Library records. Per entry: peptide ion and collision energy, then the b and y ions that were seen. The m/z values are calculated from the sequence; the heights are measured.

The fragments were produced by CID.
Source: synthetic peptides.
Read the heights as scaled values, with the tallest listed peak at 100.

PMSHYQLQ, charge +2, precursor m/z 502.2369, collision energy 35
147.0764 35 y1
229.1005 9 b2
260.1605 29 y2
372.6603 18 b6^2
388.2191 9 y3
429.2024 62 b7^2
453.1915 35 b4
453.7105 9 y7^2
551.2824 18 y4
616.2548 18 b5
744.3134 47 b6
775.3734 15 y6
857.3975 100 b7
906.4138 3 y7

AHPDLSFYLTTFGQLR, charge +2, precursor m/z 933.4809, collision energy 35
416.2616 3 y3
421.1830 5 b4
473.2831 10 y4
534.2671 8 b5
620.3515 15 y5
621.2991 10 b6
721.3992 18 y6
723.3930 8 y12^2
725.8537 5 b13^2
768.3675 15 b7
780.9065 8 y13^2
789.8830 18 b14^2
822.4468 38 y7
829.4329 92 y14^2
897.9623 8 y15^2
935.5309 8 y8
1044.5149 21 b9
1098.5942 36 y9
1145.5626 10 b10
1245.6626 21 y10
1246.6102 8 b11
1332.6947 31 y11
1393.6787 5 b12
1445.7787 8 y12
1560.8057 5 y13
1657.8584 100 y14
1691.8428 5 b15

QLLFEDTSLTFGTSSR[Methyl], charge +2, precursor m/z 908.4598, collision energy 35
276.1666 2 y2
355.2340 12 b3
363.1987 10 y3
464.2463 9 y4
485.2536 9 y9^2
502.3024 5 b4
521.2678 47 y5
631.3450 14 b5
657.8123 1 y12^2
668.3362 52 y6
731.3464 6 y13^2
746.3719 10 b6
769.3839 100 y7
787.8885 16 y14^2
844.4305 3 y15^2
847.4196 10 b7
882.4680 39 y8
934.4517 7 b8
969.5000 42 y9
1047.5356 17 b9
1070.5476 36 y10
1148.5834 14 b10
1185.5746 48 y11
1295.6519 6 b11
1314.6172 42 y12
1352.6732 3 b12
1453.7209 6 b13
1461.6857 37 y13
1574.7697 20 y14
1627.7850 3 b15

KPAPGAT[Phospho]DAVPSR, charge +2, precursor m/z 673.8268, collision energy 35
226.1550 40 b2
262.1510 19 y2
297.1921 16 b3
322.6718 2 y6^2
352.1624 2 b7^2
359.2037 100 y3
394.2449 3 b4
409.6758 4 b8^2
413.1787 2 y7^2
451.2664 4 b5
458.2722 29 y4
477.2080 35 y9^2
522.3035 15 b6
525.7344 51 y10^2
529.3093 72 y5
543.2550 9 b11^2
561.2530 61 y11^2
586.7710 9 b12^2
609.7794 41 y12^2
644.3362 48 y6
703.3174 14 b7
818.3444 26 b8
825.3502 5 y7
889.3815 9 b9
896.3873 6 y8
953.4088 30 y9
988.4500 62 b10
1050.4615 87 y10
1085.5027 4 b11
1121.4987 46 y11
1172.5348 3 b12
1218.5514 5 y12

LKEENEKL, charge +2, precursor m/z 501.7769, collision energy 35
242.1863 25 b2
260.1969 10 y2
371.2289 17 b3
372.1821 8 b6^2
389.2395 3 y3
436.2296 21 b7^2
445.2349 91 y7^2
614.3144 7 b5
632.3250 14 y5
743.3570 39 b6
761.3676 100 y6
871.4520 15 b7
889.4625 7 y7

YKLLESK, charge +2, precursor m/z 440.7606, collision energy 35
147.1128 8 y1
234.1448 31 y2
259.6705 2 b4^2
292.1656 27 b2
295.1814 1 y5^2
359.2289 12 y6^2
363.1874 20 y3
367.7078 1 b6^2
405.2496 11 b3
476.2715 20 y4
518.3337 4 b4
589.3555 100 y5
647.3763 34 b5
717.4505 10 y6
734.4083 13 b6

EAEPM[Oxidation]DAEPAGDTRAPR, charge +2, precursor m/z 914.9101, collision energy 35
343.2088 2 y3
470.7516 19 y9^2
570.7914 100 y11^2
600.3576 73 y5
628.3049 2 y12^2
689.2447 10 b6
750.3490 58 y14^2
814.8703 6 y15^2
850.3889 31 y16^2
889.3244 15 b8
940.4959 25 y9
1069.5385 2 y10
1140.5756 40 y11
1229.4626 17 b12
1557.6486 2 b15

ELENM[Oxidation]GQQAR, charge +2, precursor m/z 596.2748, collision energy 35
175.1190 11 y1
243.1339 4 b2
246.1561 44 y2
353.6687 12 y6^2
372.1765 6 b3
374.2146 80 y3
410.6902 53 y7^2
475.2114 42 y8^2
486.2195 4 b4
502.2732 20 y4
531.7535 5 y9^2
559.2947 100 y5
633.2549 11 b5
690.2763 4 b6
706.3301 35 y6
818.3349 7 b7
820.3730 36 y7
946.3935 8 b8
949.4156 19 y8
1017.4306 9 b9

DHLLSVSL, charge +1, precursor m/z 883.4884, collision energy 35
253.0931 7 b2
366.1772 60 b3
479.2613 67 b4
518.3184 4 y5
566.2933 31 b5
631.4025 9 y6
665.3617 100 b6
752.3937 71 b7
768.4614 9 y7

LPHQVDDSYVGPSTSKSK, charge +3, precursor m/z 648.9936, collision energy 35
211.1441 5 b2
234.1448 2 y2
275.6634 3 y5^2
288.1686 2 b5^2
319.1794 1 y6^2
345.6821 2 b6^2
348.2030 1 b3
362.2398 2 y3
367.7058 27 y7^2
396.2165 53 y8^2
403.1956 4 b7^2
445.7507 17 y9^2
446.7116 6 b8^2
449.2718 8 y4
476.2616 2 b4
527.2824 15 y10^2
528.2433 23 b9^2
550.3195 19 y5
570.7984 26 y11^2
575.3300 16 b5
577.7775 21 b10^2
606.2882 26 b11^2
628.3119 23 y12^2
637.3515 69 y6
654.8146 4 b12^2
685.8253 16 y13^2
690.3569 4 b6
698.3306 6 b13^2
734.4043 57 y7
735.3596 25 y14^2
791.4258 100 y8
792.3704 40 b15^2
799.3889 4 y15^2
805.3839 13 b7
856.4179 4 b16^2
890.4942 22 y9
892.4159 9 b8
899.9340 7 b17^2
916.4447 3 y17^2
1053.5575 4 y10
1055.4792 36 b9
1140.5895 3 y11
1154.5476 26 b10
1211.5691 13 b11
1255.6165 1 y12

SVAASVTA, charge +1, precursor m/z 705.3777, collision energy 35
258.1448 5 b3
329.1819 8 b4
377.2031 5 y4
416.2140 8 b5
448.2402 8 y5
515.2824 100 b6
519.2773 17 y6
616.3301 58 b7